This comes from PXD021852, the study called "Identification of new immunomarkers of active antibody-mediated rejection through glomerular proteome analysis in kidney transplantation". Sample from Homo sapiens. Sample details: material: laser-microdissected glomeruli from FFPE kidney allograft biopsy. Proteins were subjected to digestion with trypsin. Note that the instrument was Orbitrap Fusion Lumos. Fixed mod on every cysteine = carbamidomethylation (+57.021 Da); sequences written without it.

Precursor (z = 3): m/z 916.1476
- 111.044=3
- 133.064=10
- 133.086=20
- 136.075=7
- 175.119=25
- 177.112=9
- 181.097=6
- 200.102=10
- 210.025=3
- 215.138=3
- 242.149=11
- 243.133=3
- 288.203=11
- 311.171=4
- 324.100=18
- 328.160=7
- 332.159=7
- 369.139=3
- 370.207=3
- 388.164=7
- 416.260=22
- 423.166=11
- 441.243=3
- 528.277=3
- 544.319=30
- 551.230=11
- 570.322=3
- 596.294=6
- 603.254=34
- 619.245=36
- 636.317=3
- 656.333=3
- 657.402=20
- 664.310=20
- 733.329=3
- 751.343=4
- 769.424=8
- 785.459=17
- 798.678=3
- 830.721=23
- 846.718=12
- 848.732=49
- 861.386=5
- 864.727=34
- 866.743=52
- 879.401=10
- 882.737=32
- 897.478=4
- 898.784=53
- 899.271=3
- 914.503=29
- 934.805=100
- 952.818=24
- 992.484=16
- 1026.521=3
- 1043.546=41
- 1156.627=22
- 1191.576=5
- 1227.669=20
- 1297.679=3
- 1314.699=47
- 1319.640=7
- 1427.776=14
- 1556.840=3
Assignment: YCVQLSQIQAQISALEEQLQQIR (almost certain)
Molecular formula: C118H196N34O39S
Calculated monoisotopic mass: 2745.4120 Da
Error: +3.3 ppm
Intensity explained: 47%
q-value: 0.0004
Organism: Homo sapiens
Neutral mass: 2745.421 Da
Residues the ladder does not order: Y1-C2, Q9-A10
Matched peaks: 1314.699 (y11), 1043.546 (y8), 544.319 (y4), 914.503 (y7), 175.119 (y1), 416.260 (y3), 1156.627 (y9), 664.310 (b5), 657.402 (y5), 1227.669 (y10), 324.100 (b2), 785.459 (y6), 992.484 (b8), 1427.776 (y12), 288.203 (y2), 423.166 (b3), 551.230 (b4), 242.149 (int. QL), 200.102 (int. QA), 879.401 (b7), 769.424 (y13-H2O++), 1319.640 (b11), 388.164 (int. CVQ), 136.075 (imm. Y), 328.160 (int. QAQ), 861.386 (b7-H2O), 1191.576 (b10), 897.478 (y7-NH3), 751.343 (b6), 441.243 (int. QIQA), 1026.521 (y8-NH3), 636.317 (a5), 370.207 (int. QIQ), 215.138 (int. LE-CO), 733.329 (b6-H2O), 243.133 (int. LE), 1297.679 (y11-NH3)